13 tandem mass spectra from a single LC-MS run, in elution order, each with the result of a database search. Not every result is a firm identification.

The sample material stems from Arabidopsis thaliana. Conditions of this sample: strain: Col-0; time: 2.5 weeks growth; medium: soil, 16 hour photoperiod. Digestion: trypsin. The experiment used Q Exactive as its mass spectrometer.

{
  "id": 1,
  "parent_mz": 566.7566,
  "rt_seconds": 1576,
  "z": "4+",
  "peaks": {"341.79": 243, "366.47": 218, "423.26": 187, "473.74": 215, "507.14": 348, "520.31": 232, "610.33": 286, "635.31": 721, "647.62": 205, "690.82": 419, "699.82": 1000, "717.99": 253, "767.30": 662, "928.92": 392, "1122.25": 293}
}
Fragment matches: y5 at 610.33; y11++ at 635.31; y12++ at 699.82; y16++ at 928.92; b6 at 767.30; y12-H2O++ at 690.82
First choice: LFM(+15.99)DEDVETDKDEASTM(+15.99)KK - 90%
Mods: oxidation on M3 and oxidation on M17 | Theoretical neutral mass: 2262.9872 Da | Error: +4.5 ppm | Matched intensity: 61%

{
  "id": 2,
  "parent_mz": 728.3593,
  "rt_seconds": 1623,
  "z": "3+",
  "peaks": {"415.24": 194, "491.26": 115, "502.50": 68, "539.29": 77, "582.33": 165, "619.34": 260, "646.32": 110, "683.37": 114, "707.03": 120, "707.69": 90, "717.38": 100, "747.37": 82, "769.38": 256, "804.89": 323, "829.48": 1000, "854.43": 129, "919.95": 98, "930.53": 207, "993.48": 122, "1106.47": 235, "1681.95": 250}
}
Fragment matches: y4 at 491.26; y5 at 619.34; y7 at 829.48; y7++ at 415.24; y8 at 930.53; y9++ at 539.29; y13++ at 769.38; y14++ at 804.89; y15++ at 854.43; b6 at 646.32; b7 at 747.37; b10 at 1106.47; b6-CH4SO at 582.33; precursor-CH4SO+++ at 707.03
First choice: AKM(+15.99)EVATDEDFTPIKQDTK - 99%
Mods: oxidation on M3 | Theoretical neutral mass: 2182.0464 Da | Error: +4.4 ppm | Matched intensity: 80%

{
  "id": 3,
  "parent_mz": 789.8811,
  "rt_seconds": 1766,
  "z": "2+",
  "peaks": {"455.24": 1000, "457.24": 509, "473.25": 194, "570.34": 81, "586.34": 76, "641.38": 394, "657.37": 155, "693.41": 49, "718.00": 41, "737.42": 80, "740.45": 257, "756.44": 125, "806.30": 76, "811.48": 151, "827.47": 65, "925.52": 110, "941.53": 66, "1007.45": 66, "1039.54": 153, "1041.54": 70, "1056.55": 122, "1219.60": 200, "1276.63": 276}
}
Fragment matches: y3 at 457.24; y4 at 570.34; y5 at 641.38
First choice: EEYGQTVMAIFYK - 90%
Mods: none | Theoretical neutral mass: 1577.7436 Da | Error: +2.6 ppm | Matched intensity: 23%

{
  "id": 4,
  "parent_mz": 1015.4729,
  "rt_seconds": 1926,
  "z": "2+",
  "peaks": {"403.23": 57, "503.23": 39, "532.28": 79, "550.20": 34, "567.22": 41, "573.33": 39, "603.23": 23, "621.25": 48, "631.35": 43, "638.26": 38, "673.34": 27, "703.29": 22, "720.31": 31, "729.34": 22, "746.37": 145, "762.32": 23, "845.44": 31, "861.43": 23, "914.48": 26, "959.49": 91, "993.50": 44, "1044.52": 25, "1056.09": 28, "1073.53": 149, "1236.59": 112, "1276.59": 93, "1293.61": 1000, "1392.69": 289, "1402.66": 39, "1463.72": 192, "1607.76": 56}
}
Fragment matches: y4 at 403.23; y5 at 532.28; y6 at 631.35; y7 at 746.37; y8 at 845.44; y9 at 959.49; y10 at 1073.53; y11 at 1236.59; y12 at 1293.61; y13 at 1392.69; y14 at 1463.72; b5 at 567.22; b6 at 638.26; y7-NH3 at 729.34; y12-NH3 at 1276.59; b5-CH4SO at 503.23; b5-NH3 at 550.20; b6-NH3 at 621.25; b7-NH3 at 720.31
First choice: AFSNM(+15.99)AVGYNNVDVEAANK - 99%
Mods: oxidation on M5 | Theoretical neutral mass: 2028.9211 Da | Error: +5.0 ppm | Matched intensity: 87%

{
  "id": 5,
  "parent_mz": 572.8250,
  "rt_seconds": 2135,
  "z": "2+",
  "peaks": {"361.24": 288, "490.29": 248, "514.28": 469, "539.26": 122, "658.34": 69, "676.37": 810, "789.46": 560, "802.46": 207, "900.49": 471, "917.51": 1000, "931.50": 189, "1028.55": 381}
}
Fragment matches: y4 at 490.29; y5 at 676.37; y6 at 789.46; y7 at 917.51; y7-NH3 at 900.49; y8-NH3 at 1028.55; y8-H2O++ at 514.28
First choice: VQQIWETLK - 99%
Mods: none | Theoretical neutral mass: 1143.6288 Da | Error: +5.8 ppm | Matched intensity: 82%

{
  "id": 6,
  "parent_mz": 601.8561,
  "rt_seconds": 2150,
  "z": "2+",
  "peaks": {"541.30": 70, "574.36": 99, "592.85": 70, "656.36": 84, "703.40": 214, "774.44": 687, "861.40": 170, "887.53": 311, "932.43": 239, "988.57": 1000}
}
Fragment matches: y5 at 574.36; y6 at 703.40; y7 at 774.44; y8 at 887.53; y9 at 988.57
First choice: TLTLAEQLVSK - 99%
Mods: none | Theoretical neutral mass: 1201.6918 Da | Error: +4.9 ppm | Matched intensity: 79%

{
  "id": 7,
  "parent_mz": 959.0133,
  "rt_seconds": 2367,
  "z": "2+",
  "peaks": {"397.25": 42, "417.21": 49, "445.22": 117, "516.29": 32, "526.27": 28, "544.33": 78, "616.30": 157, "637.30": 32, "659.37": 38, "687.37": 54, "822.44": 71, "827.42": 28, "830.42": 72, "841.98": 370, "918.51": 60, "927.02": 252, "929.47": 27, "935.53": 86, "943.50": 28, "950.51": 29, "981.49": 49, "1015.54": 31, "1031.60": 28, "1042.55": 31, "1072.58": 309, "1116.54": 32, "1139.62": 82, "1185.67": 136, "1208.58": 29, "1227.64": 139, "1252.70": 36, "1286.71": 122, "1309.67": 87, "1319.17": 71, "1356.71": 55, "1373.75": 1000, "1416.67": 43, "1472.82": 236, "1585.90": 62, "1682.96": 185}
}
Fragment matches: y6 at 659.37; y7 at 822.44; y8 at 935.53; y9 at 1072.58; y10 at 1185.67; y11 at 1286.71; y12 at 1373.75; y13 at 1472.82; y14 at 1585.90; y15 at 1682.96; y15++ at 841.98; b4 at 445.22; y12-NH3 at 1356.71; b5-H2O at 526.27; b9-CH4SO at 918.51; b10-CH4SO at 1031.60; precursor-CH4SO++ at 927.02; precursor-NH3++ at 950.51; int SPLV at 397.25
First choice: M(+15.99)SPLVSTLHLYDIANVK - 99%
Mods: oxidation on M1 | Theoretical neutral mass: 1916.0077 Da | Error: +2.2 ppm | Matched intensity: 73%

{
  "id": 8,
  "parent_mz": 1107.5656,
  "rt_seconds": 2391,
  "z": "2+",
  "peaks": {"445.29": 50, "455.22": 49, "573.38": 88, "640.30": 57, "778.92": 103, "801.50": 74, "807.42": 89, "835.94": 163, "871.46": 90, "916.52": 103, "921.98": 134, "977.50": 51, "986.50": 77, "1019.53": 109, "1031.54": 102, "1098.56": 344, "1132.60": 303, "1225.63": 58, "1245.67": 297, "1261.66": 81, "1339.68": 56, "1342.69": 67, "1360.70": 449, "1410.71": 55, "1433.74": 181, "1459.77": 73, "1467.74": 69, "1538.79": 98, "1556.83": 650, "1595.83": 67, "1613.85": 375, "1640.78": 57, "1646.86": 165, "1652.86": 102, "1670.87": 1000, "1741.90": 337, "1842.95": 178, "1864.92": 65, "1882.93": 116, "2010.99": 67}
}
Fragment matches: y5 at 573.38; y8 at 916.52; y9 at 1031.54; y10 at 1132.60; y11 at 1245.67; y12 at 1360.70; y13 at 1459.77; y14 at 1556.83; y14++ at 778.92; y15 at 1613.85; y15++ at 807.42; y16 at 1670.87; y16++ at 835.94; y17 at 1741.90; y17++ at 871.46; y18 at 1842.95; y18++ at 921.98; y19++ at 986.50; b18 at 1882.93; b19 at 2010.99; y12-H2O at 1342.69; y15-H2O at 1595.83; y16-H2O at 1652.86; y19-H2O++ at 977.50; b4-H2O at 455.22; b7-H2O at 640.30; b18-H2O at 1864.92; precursor-H2O++ at 1098.56
First choice: ELETAGGPVDLTDDLDKLQGK - 99%
Mods: none | Theoretical neutral mass: 2213.1063 Da | Error: +4.7 ppm | Matched intensity: 84%
Likely also present: SAEYM(+15.99)THAPLGSLNSVGGVATEINAVNYVSPR (3+), giving y9 at 1019.53; y11 at 1261.66; y13 at 1433.74; y16 at 1646.86

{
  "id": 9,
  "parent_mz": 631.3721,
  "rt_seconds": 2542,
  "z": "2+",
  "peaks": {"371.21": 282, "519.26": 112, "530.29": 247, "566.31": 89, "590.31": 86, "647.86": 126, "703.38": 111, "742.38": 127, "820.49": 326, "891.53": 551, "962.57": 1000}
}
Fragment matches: y8 at 820.49; y9 at 891.53; y10 at 962.57; b3 at 371.21; y11-NH3++ at 566.31
First choice: IWAAGFTAAILK - 90%
Mods: none | Theoretical neutral mass: 1260.7230 Da | Error: +5.2 ppm | Matched intensity: 74%

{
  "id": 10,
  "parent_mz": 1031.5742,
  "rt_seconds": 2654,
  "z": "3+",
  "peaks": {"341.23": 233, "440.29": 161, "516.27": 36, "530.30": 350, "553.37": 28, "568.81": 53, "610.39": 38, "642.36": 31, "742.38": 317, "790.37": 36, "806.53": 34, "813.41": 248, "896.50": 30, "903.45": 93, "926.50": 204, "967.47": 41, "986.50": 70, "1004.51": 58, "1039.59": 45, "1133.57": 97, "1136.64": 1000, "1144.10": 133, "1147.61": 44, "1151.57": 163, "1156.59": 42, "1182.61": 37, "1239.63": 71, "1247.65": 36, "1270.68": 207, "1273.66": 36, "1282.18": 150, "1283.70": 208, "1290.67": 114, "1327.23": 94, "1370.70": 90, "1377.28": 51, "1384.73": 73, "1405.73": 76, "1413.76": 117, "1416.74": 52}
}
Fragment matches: y5 at 530.30; y7 at 742.38; y8 at 813.41; y9 at 926.50; y10 at 1039.59; y11 at 1136.64; y11++ at 568.81; y12 at 1283.70; y12++ at 642.36; y13 at 1384.73; y21++ at 1144.10; y24++ at 1270.68; y25++ at 1327.23; b4 at 440.29; b5 at 553.37; b6 at 610.39; b8 at 806.53; b17-H2O++ at 896.50
First choice: NILVIGPVPGQKYSEITFPILAPDPATNK - 90%
Mods: none | Theoretical neutral mass: 3091.6958 Da | Error: +1.6 ppm | Matched intensity: 65%

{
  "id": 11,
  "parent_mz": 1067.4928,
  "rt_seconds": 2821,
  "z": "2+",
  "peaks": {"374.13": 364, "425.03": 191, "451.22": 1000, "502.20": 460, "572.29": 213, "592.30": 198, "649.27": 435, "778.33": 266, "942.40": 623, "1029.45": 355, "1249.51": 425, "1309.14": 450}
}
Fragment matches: y7 at 942.40; y8 at 1029.45; y10 at 1249.51; b6 at 572.29; int PEM(+15.99)QF at 649.27
First choice: AMAANLEALGYSPEM(+15.99)QFQF - 60%

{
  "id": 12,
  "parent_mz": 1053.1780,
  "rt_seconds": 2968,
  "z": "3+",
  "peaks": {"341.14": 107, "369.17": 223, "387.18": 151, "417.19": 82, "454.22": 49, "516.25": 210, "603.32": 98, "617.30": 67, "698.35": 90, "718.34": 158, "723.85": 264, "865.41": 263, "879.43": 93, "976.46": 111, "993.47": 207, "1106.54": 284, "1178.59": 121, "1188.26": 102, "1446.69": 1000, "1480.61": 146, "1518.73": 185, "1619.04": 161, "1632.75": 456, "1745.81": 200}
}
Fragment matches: y6 at 603.32; y7 at 718.34; y8 at 865.41; y9 at 993.47; y10 at 1106.54; y13 at 1446.69; y13++ at 723.85; y15 at 1632.75; y16 at 1745.81; b4 at 387.18; b4-H2O at 369.17; b5-H2O at 516.25; int PNE at 341.14; int PGFVDT at 617.30
First choice: DAVTFPGFVDTVYLDAPNELQFDNGLGDK - 90%
Mods: none | Theoretical neutral mass: 3156.4928 Da | Error: +6.1 ppm | Matched intensity: 76%

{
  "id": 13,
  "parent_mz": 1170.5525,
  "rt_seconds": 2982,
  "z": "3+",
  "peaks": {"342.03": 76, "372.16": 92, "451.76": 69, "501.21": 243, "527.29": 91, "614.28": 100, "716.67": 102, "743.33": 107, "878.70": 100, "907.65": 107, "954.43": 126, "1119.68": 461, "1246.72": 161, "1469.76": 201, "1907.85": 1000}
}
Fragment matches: y18 at 1907.85; y18++ at 954.43; b3 at 372.16; b4 at 501.21; b5 at 614.28; b6 at 743.33
First choice: (-17.03)-QLM(+15.99)EIEFPTSGLASVPGDGEGATEMTESINMIR - 60%